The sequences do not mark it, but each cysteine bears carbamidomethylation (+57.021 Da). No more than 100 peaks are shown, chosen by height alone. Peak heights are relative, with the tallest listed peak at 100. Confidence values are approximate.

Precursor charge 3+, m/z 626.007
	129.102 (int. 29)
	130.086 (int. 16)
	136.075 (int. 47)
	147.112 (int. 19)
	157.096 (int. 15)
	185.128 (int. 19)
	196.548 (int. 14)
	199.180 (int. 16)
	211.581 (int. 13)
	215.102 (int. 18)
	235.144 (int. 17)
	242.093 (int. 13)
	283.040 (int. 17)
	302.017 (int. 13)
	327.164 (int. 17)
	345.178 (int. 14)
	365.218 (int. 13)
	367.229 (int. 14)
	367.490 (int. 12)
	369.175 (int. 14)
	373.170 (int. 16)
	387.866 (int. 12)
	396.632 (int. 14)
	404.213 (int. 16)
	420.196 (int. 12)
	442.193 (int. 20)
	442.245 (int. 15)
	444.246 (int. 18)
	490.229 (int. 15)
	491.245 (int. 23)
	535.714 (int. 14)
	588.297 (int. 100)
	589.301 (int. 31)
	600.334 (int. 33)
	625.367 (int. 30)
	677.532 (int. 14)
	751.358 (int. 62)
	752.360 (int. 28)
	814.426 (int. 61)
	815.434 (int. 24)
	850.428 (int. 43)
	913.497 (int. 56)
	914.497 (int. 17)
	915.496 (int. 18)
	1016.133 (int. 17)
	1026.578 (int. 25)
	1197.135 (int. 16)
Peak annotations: y1+ at 147.112; y4+ at 404.213; y5+ at 491.245; y6+ at 588.297; y7+ at 751.358; y8+ at 850.428; b4+ at 444.246; b6+ at 600.334; b8+ at 814.426; b9+ at 913.497; b10+ at 1026.578; y1-H2O+ at 129.102; y1-NH3+ at 130.086; int. GV at 157.096; int. VD at 215.102; int. PSAA at 327.164; int. VTDG at 373.170; int. PSAAD at 442.193; immonium Y at 136.075; y6+ M+1 at 589.301; y7+ M+1 at 752.360; b8+ M+1 at 815.434; b9+ M+1 at 914.497; b9+ M+2 at 915.496
Match: KVTDGVVDVIVYPSAADK
Posterior probability: 99%
Mods: none
Molecular formula: C84H138N20O28
Theoretical neutral mass: 1874.9989 Da
Cleavages seen: 10 of 17
Species: Sparus aurata
Measured neutral mass: 1874.999 Da

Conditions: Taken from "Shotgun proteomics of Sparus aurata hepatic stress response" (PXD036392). The sample under study is from Sparus aurata. Sample details: material: liver; trial: overcrowding; time: 54 days. The protease used was trypsin. Spectra from Q Exactive.